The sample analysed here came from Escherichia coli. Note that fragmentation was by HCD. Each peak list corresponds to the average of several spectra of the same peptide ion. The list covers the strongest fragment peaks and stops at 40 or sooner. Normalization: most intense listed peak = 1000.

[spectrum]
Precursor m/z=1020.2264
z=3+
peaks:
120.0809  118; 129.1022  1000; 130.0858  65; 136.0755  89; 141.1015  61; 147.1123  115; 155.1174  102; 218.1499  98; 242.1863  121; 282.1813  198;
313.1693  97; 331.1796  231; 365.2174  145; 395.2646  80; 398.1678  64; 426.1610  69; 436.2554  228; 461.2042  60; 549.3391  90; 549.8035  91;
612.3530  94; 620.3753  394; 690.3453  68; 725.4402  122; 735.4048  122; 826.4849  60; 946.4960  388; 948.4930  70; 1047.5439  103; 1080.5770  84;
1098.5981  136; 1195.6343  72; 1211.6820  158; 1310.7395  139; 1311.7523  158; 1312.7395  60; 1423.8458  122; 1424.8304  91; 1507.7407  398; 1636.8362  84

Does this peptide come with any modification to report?
Yes, deamidation on N23.

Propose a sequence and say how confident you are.
* KMAPALLTGNTIVIKPSEFTPNN(+0.98)AIAFAK: 95%

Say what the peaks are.
147.1123  y1
218.1499  y2
365.2174  y3
436.2554  y4
549.3391  y5
620.3753  y6
735.4048  y7
946.4960  y9
1047.5439  y10
1507.7407  y14
331.1796  b3
612.3530  b6
725.4402  b7
826.4849  b8
1098.5981  b11
549.8035  b11^2
1211.6820  b12
1310.7395  b13
1423.8458  b14
129.1022  y1-H2O
130.0858  y1-NH3
313.1693  b3-H2O
1080.5770  b11-H2O
242.1863  internal IK
282.1813  internal PAL
395.2646  internal PALL
398.1678  internal PNN(+0.98)A
461.2042  internal PSEF
120.0809  F immonium
1311.7523  b13 isotope
1312.7395  b13 2nd isotope
1424.8304  b14 isotope

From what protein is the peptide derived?
Lactaldehyde dehydrogenase (aldA, P25553), residues 162 to 190.

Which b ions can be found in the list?
b3, b6, b7, b8, b11, b12, b13 and b14.

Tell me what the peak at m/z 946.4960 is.
The ion observed at m/z 946.4960 is y9. It represents the last 9 residues (PNNAIAFAK), charge 1+.

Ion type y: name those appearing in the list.
y1, y2, y3, y4, y5, y6, y7, y9, y10 and y14.